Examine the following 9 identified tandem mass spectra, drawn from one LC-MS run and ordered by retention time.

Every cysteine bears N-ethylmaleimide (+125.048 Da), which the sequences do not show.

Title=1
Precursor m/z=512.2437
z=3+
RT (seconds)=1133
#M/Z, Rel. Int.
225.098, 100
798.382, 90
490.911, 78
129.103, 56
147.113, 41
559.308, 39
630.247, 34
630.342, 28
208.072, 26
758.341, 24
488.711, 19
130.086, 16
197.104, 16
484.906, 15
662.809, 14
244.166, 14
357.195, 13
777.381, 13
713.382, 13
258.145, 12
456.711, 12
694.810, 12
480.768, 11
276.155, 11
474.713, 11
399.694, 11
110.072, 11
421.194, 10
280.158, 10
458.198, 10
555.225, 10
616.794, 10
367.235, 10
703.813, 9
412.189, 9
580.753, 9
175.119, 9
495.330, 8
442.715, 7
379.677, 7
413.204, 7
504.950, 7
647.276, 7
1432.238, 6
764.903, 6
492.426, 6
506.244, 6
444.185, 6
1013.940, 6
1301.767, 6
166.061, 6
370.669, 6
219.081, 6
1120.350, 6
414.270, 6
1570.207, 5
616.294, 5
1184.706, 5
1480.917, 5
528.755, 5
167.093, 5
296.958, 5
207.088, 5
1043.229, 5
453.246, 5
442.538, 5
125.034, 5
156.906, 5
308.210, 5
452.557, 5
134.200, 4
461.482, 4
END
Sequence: ADRDGDKM(ox)APSVEK
Est. probability: 99%
Share of listed intensity explained: 45% | Protein's organism: Drosophila melanogaster | Neutral mass: 1533.709 Da | Order not shown by the fragments: A1-D4, G5-D6, P10-S11
Annotated peaks: 129.103: y1-H2O | 130.086: y1-NH3 | 147.113: y1 | 258.145: y2-H2O | 276.155: y2 | 280.158: y5^2 | 370.669: b7-H2O^2 | 379.677: b7^2 | 413.204: int PSVE | 444.185: b8-H2O^2 | 453.246: y8^2 | 458.198: b4 | 488.711: b9^2 | 490.911: p-CH4SO^3 | 506.244: p-H2O^3 | 559.308: y5 | 580.753: b11^2 | 630.247: b6 | 630.342: y6 | 694.810: b13^2 | 713.382: y7-CH4SO | 758.341: b7 | 777.381: y7

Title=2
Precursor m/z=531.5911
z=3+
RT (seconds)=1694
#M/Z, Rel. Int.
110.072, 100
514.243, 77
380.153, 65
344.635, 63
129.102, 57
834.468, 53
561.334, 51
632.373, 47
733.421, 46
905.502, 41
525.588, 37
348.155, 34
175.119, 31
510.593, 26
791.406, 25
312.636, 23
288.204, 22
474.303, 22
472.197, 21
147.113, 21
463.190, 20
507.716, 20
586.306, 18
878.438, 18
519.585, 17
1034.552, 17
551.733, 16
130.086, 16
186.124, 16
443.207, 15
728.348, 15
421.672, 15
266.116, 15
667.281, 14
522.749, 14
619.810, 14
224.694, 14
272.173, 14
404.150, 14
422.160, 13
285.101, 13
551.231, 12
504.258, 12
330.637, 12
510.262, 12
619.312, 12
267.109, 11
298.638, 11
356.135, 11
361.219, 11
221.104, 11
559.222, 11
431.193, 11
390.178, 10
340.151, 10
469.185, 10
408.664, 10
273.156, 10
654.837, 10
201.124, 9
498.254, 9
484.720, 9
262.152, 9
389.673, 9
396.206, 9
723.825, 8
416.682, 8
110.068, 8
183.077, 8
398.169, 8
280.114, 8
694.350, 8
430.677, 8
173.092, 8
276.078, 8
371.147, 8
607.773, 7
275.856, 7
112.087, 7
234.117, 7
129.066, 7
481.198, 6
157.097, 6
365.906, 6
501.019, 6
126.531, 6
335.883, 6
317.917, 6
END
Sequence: HM(ox)HHEATTASLVSR
Est. probability: 99%
Share of listed intensity explained: 54% | Protein's organism: Drosophila melanogaster | Neutral mass: 1591.751 Da | Order not shown by the fragments: none
Annotated peaks: 110.072: imm H | 112.087: imm R-NH3 | 173.092: int AT | 175.119: y1 | 201.124: int SL | 221.104: b2-CH4SO | 262.152: y2 | 267.109: int HE | 280.114: b4^2 | 285.101: b2 | 344.635: b5^2 | 361.219: y3 | 371.147: b6-H2O^2 | 380.153: b6^2 | 404.150: b3-H2O | 421.672: b7-H2O^2 | 422.160: b3 | 430.677: b7^2 | 472.197: b8-H2O^2 | 474.303: y4 | 481.198: b8^2 | 507.716: b9-H2O^2 | 510.262: p-CH4SO^3 | 525.588: p-H2O^3 | 551.231: b10-H2O^2 | 551.733: b10-H2O^2 iso1 | 559.222: b4 | 561.334: y5 | 586.306: y11^2 | 607.773: b11-H2O^2 | 632.373: y6 | 654.837: y12^2 | 728.348: y13^2 | 733.421: y7 | 834.468: y8 | 905.502: y9 | 1034.552: y10

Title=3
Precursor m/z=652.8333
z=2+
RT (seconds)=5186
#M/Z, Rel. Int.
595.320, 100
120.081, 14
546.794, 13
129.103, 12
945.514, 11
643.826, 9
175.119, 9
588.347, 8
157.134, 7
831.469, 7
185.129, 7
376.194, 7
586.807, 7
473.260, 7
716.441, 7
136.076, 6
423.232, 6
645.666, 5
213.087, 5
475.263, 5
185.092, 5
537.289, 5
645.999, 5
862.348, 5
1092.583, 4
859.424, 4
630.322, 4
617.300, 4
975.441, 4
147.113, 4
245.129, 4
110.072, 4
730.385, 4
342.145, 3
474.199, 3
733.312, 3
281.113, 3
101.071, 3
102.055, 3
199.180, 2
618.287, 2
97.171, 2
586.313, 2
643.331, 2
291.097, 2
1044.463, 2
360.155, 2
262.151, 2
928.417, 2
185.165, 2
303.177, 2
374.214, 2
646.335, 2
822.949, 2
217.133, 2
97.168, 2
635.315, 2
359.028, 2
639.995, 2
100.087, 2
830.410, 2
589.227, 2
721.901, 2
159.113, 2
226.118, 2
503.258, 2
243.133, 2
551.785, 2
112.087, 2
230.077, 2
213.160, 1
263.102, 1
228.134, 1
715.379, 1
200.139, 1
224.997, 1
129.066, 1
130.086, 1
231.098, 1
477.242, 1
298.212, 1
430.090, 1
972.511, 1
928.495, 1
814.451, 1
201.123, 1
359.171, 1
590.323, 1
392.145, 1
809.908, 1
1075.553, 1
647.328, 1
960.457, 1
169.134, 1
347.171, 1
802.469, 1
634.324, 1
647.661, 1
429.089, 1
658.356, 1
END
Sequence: DPFNDKLVNSR
Est. probability: 99%
Share of listed intensity explained: 59% | Neutral mass: 1303.652 Da | Order not shown by the fragments: none
Annotated peaks: 112.087: imm R-NH3 | 120.081: imm F | 175.119: y1 | 185.092: a2 | 185.165: int LV-CO | 213.087: b2 | 213.160: int LV | 217.133: int PF-CO | 230.077: int ND | 245.129: int PF | 262.151: y2 | 342.145: b3-H2O | 359.171: int PFN | 360.155: b3 | 376.194: y3 | 473.260: y8^2 | 474.199: b4 | 475.263: y4 | 546.794: y9^2 | 586.313: y10-H2O^2 | 586.807: y10-NH3^2 | 588.347: y5 | 589.227: b5 | 595.320: y10^2 | 643.826: p-H2O^2 | 715.379: int PFNDKL | 716.441: y6 | 830.410: b7 | 831.469: y7 | 945.514: y8 | 1075.553: y9-NH3 | 1092.583: y9

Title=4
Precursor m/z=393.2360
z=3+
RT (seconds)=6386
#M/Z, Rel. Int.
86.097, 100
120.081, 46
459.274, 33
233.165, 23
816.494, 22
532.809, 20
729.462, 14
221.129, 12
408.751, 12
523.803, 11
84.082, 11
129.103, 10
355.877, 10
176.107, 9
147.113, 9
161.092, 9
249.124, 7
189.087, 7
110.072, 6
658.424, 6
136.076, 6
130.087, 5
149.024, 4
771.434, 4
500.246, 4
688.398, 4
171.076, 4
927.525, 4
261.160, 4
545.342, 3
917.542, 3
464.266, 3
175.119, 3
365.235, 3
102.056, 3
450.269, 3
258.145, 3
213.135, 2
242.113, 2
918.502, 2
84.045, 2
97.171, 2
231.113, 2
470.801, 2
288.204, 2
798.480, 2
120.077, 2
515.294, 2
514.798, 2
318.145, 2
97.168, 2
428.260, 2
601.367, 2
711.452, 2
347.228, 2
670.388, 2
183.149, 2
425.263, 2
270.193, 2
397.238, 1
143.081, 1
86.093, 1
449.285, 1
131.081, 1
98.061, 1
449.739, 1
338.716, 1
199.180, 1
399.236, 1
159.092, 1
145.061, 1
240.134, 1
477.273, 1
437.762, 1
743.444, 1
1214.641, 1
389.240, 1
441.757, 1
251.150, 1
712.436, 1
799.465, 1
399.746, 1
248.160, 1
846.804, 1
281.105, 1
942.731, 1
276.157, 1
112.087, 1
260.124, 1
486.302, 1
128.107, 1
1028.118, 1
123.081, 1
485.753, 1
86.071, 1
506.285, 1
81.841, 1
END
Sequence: IFTSALRIEK
Est. probability: 99%
Share of listed intensity explained: 77% | Protein's organism: Drosophila melanogaster | Neutral mass: 1176.686 Da | Order not shown by the fragments: none
Annotated peaks: 84.045: imm E-H2O | 84.082: imm K-NH3 | 86.097: imm L/I | 102.056: imm E | 112.087: imm R-NH3 | 120.081: imm F | 129.103: y1-H2O | 130.087: y1-NH3 | 147.113: y1 | 161.092: int TS-CO | 171.076: int TS-H2O | 189.087: int TS | 221.129: int FT-CO | 231.113: int FT-H2O | 233.165: a2 | 242.113: int TSA-H2O | 249.124: int FT | 258.145: y2-H2O | 260.124: int TSA | 261.160: b2 | 270.193: int LR | 276.157: y2 | 365.235: y6^2 | 389.240: y3 | 399.236: int RIE | 399.746: y7-H2O^2 | 408.751: y7^2 | 428.260: int SALR | 450.269: y8-H2O^2 | 459.274: y8^2 | 523.803: y9-H2O^2 | 532.809: y9^2 | 545.342: y4 | 658.424: y5 | 711.452: y6-H2O | 712.436: y6-NH3 | 729.462: y6 | 798.480: y7-H2O | 799.465: y7-NH3 | 816.494: y7 | 917.542: y8

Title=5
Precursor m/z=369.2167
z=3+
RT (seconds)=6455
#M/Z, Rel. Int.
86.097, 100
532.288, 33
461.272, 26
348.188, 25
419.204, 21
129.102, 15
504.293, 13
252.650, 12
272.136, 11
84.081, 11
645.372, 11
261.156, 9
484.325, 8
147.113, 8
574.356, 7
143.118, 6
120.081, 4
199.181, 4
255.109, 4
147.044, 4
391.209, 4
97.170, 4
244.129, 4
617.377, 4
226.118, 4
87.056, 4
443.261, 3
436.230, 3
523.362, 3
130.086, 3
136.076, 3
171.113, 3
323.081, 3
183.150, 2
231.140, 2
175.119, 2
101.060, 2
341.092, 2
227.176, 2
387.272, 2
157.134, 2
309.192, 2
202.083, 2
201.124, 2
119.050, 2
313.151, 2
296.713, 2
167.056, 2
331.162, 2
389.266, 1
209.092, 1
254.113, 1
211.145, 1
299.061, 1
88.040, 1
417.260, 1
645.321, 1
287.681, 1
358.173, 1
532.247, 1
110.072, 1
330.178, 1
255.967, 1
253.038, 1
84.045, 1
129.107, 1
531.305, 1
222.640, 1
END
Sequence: DRFILLSNK
Est. probability: 99%
Share of listed intensity explained: 79% | Neutral mass: 1104.628 Da | Order not shown by the fragments: D1-R2
Annotated peaks: 84.081: imm K-NH3 | 86.097: imm L/I | 87.056: imm N | 88.040: a1 | 120.081: imm F | 129.102: y1-H2O | 130.086: y1-NH3 | 147.113: y1 | 199.181: int IL-CO | 201.124: int LS | 202.083: int SN | 227.176: int IL | 231.140: y4^2 | 244.129: y2-NH3 | 255.109: b2-NH3 | 261.156: y2 | 272.136: b2 | 287.681: y5^2 | 330.178: y3-H2O | 331.162: y3-NH3 | 348.188: y3 | 391.209: a3 | 417.260: int RFI | 419.204: b3 | 443.261: y4-H2O | 461.272: y4 | 504.293: a4 | 532.288: b4 | 574.356: y5 | 617.377: a5 | 645.372: b5

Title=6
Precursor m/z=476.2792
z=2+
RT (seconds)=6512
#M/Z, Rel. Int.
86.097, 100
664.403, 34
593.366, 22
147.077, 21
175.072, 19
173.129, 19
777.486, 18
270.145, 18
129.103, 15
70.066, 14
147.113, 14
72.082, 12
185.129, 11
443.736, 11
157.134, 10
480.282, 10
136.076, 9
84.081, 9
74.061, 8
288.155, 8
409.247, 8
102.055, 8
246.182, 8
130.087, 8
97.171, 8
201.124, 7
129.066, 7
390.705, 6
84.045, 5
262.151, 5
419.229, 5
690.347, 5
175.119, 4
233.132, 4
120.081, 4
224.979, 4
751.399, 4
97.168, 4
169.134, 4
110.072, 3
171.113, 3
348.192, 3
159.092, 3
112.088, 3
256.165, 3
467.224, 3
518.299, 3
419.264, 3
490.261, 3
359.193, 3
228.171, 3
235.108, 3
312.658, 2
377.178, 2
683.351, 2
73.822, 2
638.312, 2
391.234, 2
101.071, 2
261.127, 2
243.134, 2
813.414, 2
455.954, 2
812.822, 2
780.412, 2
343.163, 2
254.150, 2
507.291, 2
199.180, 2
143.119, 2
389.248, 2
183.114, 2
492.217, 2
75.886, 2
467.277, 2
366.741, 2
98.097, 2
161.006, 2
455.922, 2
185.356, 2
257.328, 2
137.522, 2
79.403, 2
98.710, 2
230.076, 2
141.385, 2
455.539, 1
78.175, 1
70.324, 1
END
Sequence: SSLALAYVK
Est. probability: 99%
Share of listed intensity explained: 68% | Protein's organism: Drosophila melanogaster | Neutral mass: 950.544 Da | Order not shown by the fragments: none
Annotated peaks: 72.082: imm V | 84.081: imm K-NH3 | 86.097: imm L/I | 129.103: y1-H2O | 130.087: y1-NH3 | 136.076: imm Y | 147.077: a2 | 147.113: y1 | 157.134: int LA-CO | 173.129: int SL-CO | 175.072: b2 | 183.114: int SL-H2O | 185.129: int LA | 201.124: int SL | 228.171: y2-H2O | 235.108: int AY | 246.182: y2 | 256.165: int ALA | 270.145: b3-H2O | 288.155: b3 | 348.192: int LAY | 359.193: b4 | 389.248: y7^2 | 391.234: y3-H2O | 409.247: y3 | 419.229: int ALAY | 467.277: p-H2O^2 | 480.282: y4 | 593.366: y5 | 664.403: y6 | 777.486: y7

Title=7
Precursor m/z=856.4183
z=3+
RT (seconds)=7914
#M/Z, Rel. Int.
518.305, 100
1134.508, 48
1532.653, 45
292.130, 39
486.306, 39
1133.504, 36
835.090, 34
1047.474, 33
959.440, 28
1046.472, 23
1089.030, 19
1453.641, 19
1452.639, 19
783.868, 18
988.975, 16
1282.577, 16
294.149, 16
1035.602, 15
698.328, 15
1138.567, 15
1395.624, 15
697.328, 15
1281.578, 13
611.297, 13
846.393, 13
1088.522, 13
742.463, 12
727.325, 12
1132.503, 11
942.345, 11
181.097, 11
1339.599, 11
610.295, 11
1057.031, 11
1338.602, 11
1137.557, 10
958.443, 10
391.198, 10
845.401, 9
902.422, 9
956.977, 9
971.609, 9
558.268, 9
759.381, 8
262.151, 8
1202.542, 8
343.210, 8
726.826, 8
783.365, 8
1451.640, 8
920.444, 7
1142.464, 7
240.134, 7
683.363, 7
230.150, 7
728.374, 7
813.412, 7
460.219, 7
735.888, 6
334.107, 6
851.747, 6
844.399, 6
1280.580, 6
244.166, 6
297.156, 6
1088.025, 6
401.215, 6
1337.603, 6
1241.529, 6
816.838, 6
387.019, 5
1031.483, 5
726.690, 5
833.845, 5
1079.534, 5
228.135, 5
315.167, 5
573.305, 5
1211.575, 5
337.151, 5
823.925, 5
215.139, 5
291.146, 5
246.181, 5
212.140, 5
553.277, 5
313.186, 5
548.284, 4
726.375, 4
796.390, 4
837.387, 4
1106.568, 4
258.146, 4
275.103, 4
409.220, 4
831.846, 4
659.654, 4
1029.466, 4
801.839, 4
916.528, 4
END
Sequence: YQVSIHETEDTNDPRYLLVM(ox)K
Est. probability: 90%
Share of listed intensity explained: 43% | Neutral mass: 2566.233 Da | Order not shown by the fragments: Y1-Q2, S4-I5, E7-D10, T11-D13, P14-L17, M20-K21
Annotated peaks: 230.150: y2-CH4SO | 275.103: b2-NH3 | 292.130: b2 | 294.149: y2 | 297.156: int QVS-H2O | 315.167: int QVS | 391.198: b3 | 460.219: b4-H2O | 486.306: y8-CH4SO^2 | 518.305: y8^2 | 573.305: b5-H2O | 683.363: y11^2 | 728.374: b6 | 742.463: int PRYLLV | 759.381: y19^3 | 796.390: y13-H2O^2 | 835.090: p-CH4SO^3 | 920.444: y15^2 | 956.977: y16-CH4SO^2 | 971.609: y8-CH4SO | 988.975: y16^2 | 1031.483: b17^2 | 1035.602: y8 | 1057.031: y18-CH4SO^2 | 1088.025: b18^2 | 1088.522: b18^2 iso1 | 1089.030: y18^2 | 1106.568: y19-CH4SO^2 | 1137.557: b19^2 | 1138.567: y19^2 | 1202.542: b10 | 1532.653: b13

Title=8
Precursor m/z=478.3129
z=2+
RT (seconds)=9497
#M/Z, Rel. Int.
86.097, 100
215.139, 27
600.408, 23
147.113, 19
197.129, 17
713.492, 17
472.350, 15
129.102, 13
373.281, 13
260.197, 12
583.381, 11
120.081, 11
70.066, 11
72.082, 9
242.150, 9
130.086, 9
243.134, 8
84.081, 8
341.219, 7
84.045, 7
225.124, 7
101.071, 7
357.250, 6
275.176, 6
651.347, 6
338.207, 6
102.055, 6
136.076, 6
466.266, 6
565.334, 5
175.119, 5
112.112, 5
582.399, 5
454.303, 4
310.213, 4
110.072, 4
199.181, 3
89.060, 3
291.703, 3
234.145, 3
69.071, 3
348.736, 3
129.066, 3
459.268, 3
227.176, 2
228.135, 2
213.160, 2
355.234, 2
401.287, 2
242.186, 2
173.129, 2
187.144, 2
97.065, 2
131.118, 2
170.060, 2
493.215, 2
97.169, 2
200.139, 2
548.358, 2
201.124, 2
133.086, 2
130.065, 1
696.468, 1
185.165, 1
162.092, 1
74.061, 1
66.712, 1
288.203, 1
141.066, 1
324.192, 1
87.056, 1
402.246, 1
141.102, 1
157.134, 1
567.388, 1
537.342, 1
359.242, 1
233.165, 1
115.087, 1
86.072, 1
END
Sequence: ELIQVLLK
Est. probability: 99%
Share of listed intensity explained: 74% | Protein's organism: Drosophila melanogaster | Neutral mass: 954.611 Da | Order not shown by the fragments: E1-L2
Annotated peaks: 72.082: imm V | 84.045: imm E-H2O | 84.081: imm K-NH3 | 86.097: imm L/I | 101.071: imm Q | 102.055: a1 | 129.102: y1-H2O | 130.086: y1-NH3 | 147.113: y1 | 185.165: int VL-CO | 199.181: int LI-CO | 200.139: int QV-CO | 213.160: int VL | 215.139: a2 | 225.124: b2-H2O | 227.176: int LI | 228.135: int QV | 242.150: int IQ | 242.186: y2-H2O | 243.134: b2 | 260.197: y2 | 338.207: b3-H2O | 341.219: int IQV | 348.736: y6-NH3^2 | 355.234: int LIQ | 357.250: y6^2 | 373.281: y3 | 454.303: int LIQV | 466.266: b4-H2O | 472.350: y4 | 565.334: b5-H2O | 583.381: y5-NH3 | 600.408: y5 | 696.468: y6-NH3 | 713.492: y6

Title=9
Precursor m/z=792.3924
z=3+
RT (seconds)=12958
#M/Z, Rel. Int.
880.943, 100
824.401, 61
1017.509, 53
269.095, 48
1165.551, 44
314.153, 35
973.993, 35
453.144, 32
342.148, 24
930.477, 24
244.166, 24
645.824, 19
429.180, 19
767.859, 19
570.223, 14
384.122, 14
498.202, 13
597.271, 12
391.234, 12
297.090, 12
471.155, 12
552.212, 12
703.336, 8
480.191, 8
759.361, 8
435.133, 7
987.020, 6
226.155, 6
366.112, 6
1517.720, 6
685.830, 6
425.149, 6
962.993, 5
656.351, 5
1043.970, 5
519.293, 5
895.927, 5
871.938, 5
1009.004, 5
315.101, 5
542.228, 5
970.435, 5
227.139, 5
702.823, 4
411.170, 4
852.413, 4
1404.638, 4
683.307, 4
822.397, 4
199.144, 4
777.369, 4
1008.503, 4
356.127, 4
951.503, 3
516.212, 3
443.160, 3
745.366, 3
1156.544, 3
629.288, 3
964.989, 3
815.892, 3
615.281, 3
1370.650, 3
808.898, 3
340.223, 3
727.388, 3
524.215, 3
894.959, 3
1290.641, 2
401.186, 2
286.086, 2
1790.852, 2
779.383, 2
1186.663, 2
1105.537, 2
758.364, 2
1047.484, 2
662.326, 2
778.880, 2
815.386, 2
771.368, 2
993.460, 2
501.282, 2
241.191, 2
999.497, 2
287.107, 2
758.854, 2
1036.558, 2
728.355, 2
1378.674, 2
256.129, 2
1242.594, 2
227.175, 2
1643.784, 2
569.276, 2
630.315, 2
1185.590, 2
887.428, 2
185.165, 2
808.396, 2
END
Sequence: CLSSVILEDMREFAHQFPK
Est. probability: 99%
Share of listed intensity explained: 57% | Protein's organism: Drosophila melanogaster | Neutral mass: 2374.155 Da | Order not shown by the fragments: C1-L2, M10-F13, P18-K19
Annotated peaks: 226.155: y2-H2O | 227.139: y2-NH3 | 227.175: int IL | 244.166: y2 | 314.153: a2 | 342.148: b2 | 391.234: y3 | 401.186: a3 | 411.170: b3-H2O | 429.180: b3 | 498.202: b4-H2O | 501.282: y4-H2O | 516.212: b4 | 519.293: y4 | 597.271: b5-H2O | 615.281: b5 | 645.824: y10^2 | 656.351: y5 | 703.336: y11^2 | 727.388: y6 | 758.854: y12-H2O^2 | 767.859: y12^2 | 824.401: y13^2 | 871.938: y14-H2O^2 | 880.943: y14^2 | 930.477: y15^2 | 964.989: y16-H2O^2 | 973.993: y16^2 | 1008.503: y17-H2O^2 | 1009.004: y17-NH3^2 | 1017.509: y17^2 | 1290.641: y10

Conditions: Organism of origin: Drosophila melanogaster. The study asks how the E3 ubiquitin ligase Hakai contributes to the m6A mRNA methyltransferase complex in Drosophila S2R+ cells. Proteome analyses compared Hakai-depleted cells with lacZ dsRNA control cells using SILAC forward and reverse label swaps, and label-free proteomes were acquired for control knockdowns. Sample conditions: strain: S2R+; material: cells; genotype: control knockdown (lacZ dsRNA). Cleavage enzyme: trypsin. Fragmentation was carried out by HCD, with Q Exactive Plus as the instrument.